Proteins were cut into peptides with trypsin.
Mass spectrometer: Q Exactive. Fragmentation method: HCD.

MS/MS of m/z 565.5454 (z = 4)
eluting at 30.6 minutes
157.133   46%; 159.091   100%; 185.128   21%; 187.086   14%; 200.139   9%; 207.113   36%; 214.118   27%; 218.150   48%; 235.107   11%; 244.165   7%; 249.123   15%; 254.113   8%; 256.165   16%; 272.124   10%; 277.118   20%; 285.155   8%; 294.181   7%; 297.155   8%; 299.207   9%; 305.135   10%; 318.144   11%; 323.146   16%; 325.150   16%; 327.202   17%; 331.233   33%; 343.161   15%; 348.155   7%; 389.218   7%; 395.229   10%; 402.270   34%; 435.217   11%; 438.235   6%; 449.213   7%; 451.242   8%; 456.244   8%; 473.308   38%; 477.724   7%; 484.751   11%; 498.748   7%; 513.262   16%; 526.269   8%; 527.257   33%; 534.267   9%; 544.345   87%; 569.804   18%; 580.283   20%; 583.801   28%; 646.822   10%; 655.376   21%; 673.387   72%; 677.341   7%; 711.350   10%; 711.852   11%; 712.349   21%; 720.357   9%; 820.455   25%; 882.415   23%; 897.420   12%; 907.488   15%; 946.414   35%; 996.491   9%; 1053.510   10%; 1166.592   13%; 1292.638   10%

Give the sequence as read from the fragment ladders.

From precursor m/z 565.5454 and charge 4+, the neutral mass comes to 2258.152 Da.

Reading the y ions from the C-terminus, with water plus a proton (19.018) as the start:
y2 218.150: +199.132 = a gap that fits A + K (order open)
y3 331.233: +113.083 = L/I
y4 402.270: +71.037 = A
y5 473.308: +71.038 = A
y6 544.345: +71.037 = A
y7 673.387: +129.042 = E
y8 820.455: +147.068 = F
y9 907.488: +87.033 = S
Spacing between the final y ion and MH+: 1351.67 = an open gap

The b-ion series, read from the N-terminus, with a start of 1.007 (one proton):
b ion 323.146: +322.139 = an open gap
b ion 451.242: +128.096 = K
b ion 580.283: +129.041 = E
b ion 677.341: +97.058 = P
b ion 897.420: +220.079 = a gap that fits G + Y (order open)
b ion 996.491: +99.071 = V
b ion 1053.510: +57.019 = G
b ion 1166.592: +113.082 = L/I

Joining the ladders at b 1166.592 and y 907.488: 186.09 = W

These steps get as far as {322.139}KEP{220.079}VGLWSFEAAAL{199.132}, leaving the gaps open. Leu and Ile weigh the same, so both are written L.

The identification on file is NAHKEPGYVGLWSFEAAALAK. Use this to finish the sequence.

NAH weighs 322.139, for the gap of 322.139.
GY weighs 220.085, for the gap of 220.079.
AK weighs 199.132, for the gap of 199.132.
The peptide's calculated mass is 2258.148 Da.

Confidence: confident
Peak identities:
- 159.09: Imm-W
- 200.14: y2-H2O+
- 207.11: int SF-CO
- 214.12: int AAA
- 218.15: y2+
- 235.11: int SF
- 249.12: int FE-CO
- 254.11: int EAA-H2O
- 256.17: int AAL
- 272.12: int EAA
- 277.12: int FE
- 305.14: b3-H2O+
- 318.14: int PGY
- 323.15: b3+
- 327.20: int AAAL
- 331.23: y3+
- 343.16: int EAAA
- 348.16: int FEA
- 402.27: y4+
- 449.21: b8++
- 451.24: b4+
- 473.31: y5+
- 498.75: b9++
- 527.26: b10++
- 534.27: int LWSF
- 544.35: y6+
- 580.28: b5+
- 583.80: b11++
- 655.38: y7-H2O+
- 673.39: y7+
- 677.34: b6+
- 711.35: b13-H2O++
- 711.85: b13-H2O++ isotope
- 720.36: b13++
- 820.46: y8+
- 897.42: b8+
- 907.49: y9+
- 996.49: b9+
- 1053.51: b10+
- 1166.59: b11+
Likely also present: ALSM(+15.99)WMTFK [z=2] - b2+ 185.13, y2+ 294.18, y3+ 395.23, y4+ 526.27, y5+ 712.35, y7+ 946.41